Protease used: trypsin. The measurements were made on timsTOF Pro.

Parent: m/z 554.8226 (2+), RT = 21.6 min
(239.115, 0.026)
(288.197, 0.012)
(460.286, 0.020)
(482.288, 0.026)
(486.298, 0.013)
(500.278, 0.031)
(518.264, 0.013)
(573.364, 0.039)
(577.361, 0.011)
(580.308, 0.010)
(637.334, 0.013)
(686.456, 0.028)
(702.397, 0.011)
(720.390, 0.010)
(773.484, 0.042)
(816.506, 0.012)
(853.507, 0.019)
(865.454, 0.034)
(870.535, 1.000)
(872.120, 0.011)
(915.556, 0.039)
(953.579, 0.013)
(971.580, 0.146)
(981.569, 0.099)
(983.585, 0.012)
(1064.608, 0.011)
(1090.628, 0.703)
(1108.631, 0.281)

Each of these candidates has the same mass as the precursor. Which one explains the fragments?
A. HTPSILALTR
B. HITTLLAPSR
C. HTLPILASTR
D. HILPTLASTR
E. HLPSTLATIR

Option A, HTPSILALTR.

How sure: very strong
Peak annotations: 460.286 y(4), 573.364 y(5), 686.456 y(6), 773.484 y(7), 870.535 y(8), 971.580 y(9), 486.298 y(9)²⁺, 239.115 b(2), 720.390 b(7), 853.507 y(8)-NH3, 953.579 y(9)-H2O, 518.264 b(5)-H2O, 702.397 b(7)-H2O